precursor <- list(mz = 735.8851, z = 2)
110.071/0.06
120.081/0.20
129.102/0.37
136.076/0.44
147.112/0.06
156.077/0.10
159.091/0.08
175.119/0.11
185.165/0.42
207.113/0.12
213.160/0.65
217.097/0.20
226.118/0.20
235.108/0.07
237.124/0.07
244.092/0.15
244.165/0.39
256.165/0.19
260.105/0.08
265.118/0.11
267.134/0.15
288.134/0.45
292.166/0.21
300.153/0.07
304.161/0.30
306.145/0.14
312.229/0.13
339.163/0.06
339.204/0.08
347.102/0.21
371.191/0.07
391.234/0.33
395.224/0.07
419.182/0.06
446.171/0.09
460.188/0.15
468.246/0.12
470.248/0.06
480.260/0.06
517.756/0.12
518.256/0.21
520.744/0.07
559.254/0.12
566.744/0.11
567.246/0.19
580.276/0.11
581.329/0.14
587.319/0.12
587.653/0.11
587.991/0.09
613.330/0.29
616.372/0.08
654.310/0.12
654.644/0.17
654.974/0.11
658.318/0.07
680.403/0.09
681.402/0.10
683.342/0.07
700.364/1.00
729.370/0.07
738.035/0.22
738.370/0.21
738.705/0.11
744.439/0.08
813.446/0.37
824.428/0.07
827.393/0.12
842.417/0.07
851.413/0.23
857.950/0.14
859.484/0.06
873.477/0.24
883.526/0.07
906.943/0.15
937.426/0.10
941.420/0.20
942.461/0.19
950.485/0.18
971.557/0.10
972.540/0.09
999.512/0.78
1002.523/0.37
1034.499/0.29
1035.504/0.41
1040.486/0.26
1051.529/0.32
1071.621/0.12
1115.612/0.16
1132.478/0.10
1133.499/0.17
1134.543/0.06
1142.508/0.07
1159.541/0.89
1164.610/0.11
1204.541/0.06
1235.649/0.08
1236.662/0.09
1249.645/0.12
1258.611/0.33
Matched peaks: 175.119 = y1 | 304.161 = y2 | 700.364 = y6 | 813.446 = y7 | 999.512 = y9 | 1159.541 = y10 | 580.276 = y10(2+) | 1258.611 = y11 | 213.160 = b2 | 312.229 = b3 | 658.318 = b6 | 683.342 = y6-NH3 | 1142.508 = y10-NH3 | 185.165 = a2 | 300.153 = int GEL | 347.102 = int C[Carbamidomethyl]GE | 446.171 = int VC[Carbamidomethyl]GE | 460.188 = int C[Carbamidomethyl]GEL
Rank 1: VLVC[Carbamidomethyl]GELPAIDER, 0.99
Modified residues: carbamidomethylation on C4; Monoisotopic mass: 1469.7548 Da; Intensity explained: 32%; Cleavages seen: 7 of 12; Order not fixed by the main ion series: V1-L2, G5-E6, P8-D11

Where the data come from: Enzymatic digestion was performed using trypsin. Instrument and fragmentation method: LTQ Orbitrap, HCD.